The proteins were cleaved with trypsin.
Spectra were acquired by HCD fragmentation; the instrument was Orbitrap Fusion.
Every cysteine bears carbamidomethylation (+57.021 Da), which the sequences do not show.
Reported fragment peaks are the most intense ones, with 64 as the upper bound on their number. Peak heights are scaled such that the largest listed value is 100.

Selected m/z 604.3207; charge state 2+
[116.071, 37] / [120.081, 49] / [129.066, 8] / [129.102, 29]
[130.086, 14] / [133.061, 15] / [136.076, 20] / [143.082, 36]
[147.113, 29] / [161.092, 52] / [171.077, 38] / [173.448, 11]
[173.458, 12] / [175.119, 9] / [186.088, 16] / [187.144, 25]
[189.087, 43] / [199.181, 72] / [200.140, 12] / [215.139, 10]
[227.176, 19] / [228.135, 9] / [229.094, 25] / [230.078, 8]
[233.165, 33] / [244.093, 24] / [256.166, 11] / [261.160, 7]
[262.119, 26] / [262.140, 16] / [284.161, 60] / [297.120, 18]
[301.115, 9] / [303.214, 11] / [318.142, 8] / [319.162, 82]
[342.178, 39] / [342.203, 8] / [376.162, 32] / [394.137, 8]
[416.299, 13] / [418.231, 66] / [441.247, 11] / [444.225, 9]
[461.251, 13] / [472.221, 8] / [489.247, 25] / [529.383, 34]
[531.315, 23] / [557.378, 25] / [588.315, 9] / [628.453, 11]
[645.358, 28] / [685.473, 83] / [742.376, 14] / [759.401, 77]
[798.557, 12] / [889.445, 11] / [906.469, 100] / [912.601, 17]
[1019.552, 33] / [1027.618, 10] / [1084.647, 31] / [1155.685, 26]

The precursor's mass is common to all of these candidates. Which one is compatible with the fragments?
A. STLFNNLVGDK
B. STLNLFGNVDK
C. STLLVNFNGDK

Option: A; peptide: STLFNNLVGDK.

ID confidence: 0.99
Peak assignments: imm F at 120.081, y1-18 at 129.102, y1-17 at 130.086, y1 at 147.113, a2 at 161.092, b2-18 at 171.077, TL-28 internal at 187.144, b2 at 189.087, NL-28 internal at 200.140, TL internal at 215.139, NL internal at 228.135, NN internal at 229.094, LF-28 internal at 233.165, LF internal at 261.160, FN internal at 262.119, y2 at 262.140, b3-18 at 284.161, y3 at 319.162, NNL internal at 342.178, FNN internal at 376.162, y4 at 418.231, NNLV internal at 441.247, LFNN internal at 489.247, y5 at 531.315, y6 at 645.358, y7-17 at 742.376, y7 at 759.401, y8-17 at 889.445, y8 at 906.469, y9 at 1019.552